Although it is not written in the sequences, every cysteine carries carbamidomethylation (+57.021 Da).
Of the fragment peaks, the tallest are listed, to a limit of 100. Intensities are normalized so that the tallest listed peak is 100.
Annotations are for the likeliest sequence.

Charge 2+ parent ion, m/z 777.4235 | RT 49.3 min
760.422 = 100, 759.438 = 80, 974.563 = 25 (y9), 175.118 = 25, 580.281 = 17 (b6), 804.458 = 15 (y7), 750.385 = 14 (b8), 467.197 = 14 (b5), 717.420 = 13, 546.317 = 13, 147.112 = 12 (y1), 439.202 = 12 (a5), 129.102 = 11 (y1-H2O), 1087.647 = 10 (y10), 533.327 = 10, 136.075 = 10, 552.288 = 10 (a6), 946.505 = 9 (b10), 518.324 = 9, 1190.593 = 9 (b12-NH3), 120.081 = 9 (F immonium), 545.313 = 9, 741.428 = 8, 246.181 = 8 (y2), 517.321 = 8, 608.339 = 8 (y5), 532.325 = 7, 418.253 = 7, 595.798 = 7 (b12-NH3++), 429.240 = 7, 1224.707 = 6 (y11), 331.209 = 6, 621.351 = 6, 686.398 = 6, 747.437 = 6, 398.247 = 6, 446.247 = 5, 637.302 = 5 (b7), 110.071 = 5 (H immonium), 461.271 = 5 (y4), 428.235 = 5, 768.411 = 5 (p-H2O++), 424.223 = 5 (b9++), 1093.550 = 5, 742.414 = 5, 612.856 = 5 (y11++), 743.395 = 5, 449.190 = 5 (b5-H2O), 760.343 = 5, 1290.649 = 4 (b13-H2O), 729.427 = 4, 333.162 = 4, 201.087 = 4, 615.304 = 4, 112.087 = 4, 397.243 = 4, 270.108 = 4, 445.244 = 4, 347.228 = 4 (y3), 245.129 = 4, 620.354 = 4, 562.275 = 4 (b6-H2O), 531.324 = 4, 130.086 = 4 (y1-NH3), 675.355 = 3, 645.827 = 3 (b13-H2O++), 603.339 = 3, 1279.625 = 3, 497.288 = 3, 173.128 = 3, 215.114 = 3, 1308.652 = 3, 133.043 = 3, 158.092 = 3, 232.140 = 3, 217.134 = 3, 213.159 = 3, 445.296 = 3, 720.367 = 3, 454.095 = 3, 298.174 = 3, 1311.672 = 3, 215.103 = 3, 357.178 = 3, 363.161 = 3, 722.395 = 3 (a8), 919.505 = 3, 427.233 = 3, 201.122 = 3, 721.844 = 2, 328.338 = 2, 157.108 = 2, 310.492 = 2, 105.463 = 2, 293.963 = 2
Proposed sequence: GGNTHLGLPVFNTVK
Confidence in the match: 99%
Calculated mass: 1552.8362 Da
Error: -2.4 ppm
Source protein: Succinate--CoA ligase [ADP/GDP-forming] subunit alpha, mitochondrial (LOC116307395, A0A6P8J9G9)
Position in protein: 75-89
Observed mass: 1552.832 Da
Order not shown by the fragments: G1-T4

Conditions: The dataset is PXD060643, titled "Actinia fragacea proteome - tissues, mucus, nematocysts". Derived from Actinia fragacea. Experimental condition: material: nematocysts; extract: SDT buffer protein extract, trypsin digest. Digest: trypsin. The mass spectrometer used for acquisition was Q Exactive HF.